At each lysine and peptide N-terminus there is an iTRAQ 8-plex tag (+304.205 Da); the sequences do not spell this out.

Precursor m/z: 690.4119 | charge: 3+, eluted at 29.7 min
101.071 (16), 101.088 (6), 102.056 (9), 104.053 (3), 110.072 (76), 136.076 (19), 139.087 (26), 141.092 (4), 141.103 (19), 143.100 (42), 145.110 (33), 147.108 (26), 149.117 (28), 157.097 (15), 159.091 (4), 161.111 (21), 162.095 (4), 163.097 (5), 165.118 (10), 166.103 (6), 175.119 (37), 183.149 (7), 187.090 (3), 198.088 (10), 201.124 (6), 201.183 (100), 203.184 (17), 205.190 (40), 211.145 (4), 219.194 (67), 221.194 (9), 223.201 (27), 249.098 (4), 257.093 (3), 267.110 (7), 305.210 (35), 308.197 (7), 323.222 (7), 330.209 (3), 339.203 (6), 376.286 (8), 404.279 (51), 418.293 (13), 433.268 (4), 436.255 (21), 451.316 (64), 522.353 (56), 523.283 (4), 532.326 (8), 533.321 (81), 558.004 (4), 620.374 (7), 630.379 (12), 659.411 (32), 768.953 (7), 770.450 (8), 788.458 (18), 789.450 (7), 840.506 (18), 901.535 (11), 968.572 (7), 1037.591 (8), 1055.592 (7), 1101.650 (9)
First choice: VEPPLQSLLEHAK 99%
Molecular formula: C80[13C]14H157N23[15N]2O26
Calculated mass: 2068.2142 Da
Error: -0.2 ppm
Intensity explained: 47%
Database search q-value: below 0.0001
Protein: Heat shock protein 4b (A0A3Q1GC59)
Residues: 317-329
Taxon: Acanthochromis polyacanthus
Explained peaks: y1 (451.316), y2 (522.353), y3 (659.411), y3++ (330.209), y4 (788.458), y5 (901.535), y7 (1101.650), y11++ (768.953), b1 (404.279), b2 (533.321), b3 (630.379), b5 (840.506), b6 (968.572), b7 (1055.592), y4-H2O (770.450), b7-H2O (1037.591), a1 (376.286), internal PPL (308.197), internal PLQ (339.203), internal PPLQ (436.255), internal PPLQS (523.283), imm. Q (101.071), imm. E (102.056), imm. H (110.072), intact tag (305.210)

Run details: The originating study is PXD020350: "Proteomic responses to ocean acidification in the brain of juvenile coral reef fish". The sample was sourced from Acanthochromis polyacanthus. Experimental condition: material: whole brain; time: juvenile, 5 weeks old; extract: protein, tryptic peptides, SCX fractionated; mixed channels: control and elevated CO2 (short-term, long-term, inter-generational) for sensitive and tolerant parental phenotypes. The peptides come from proteins digested with trypsin. Source instrument: Q Exactive HF.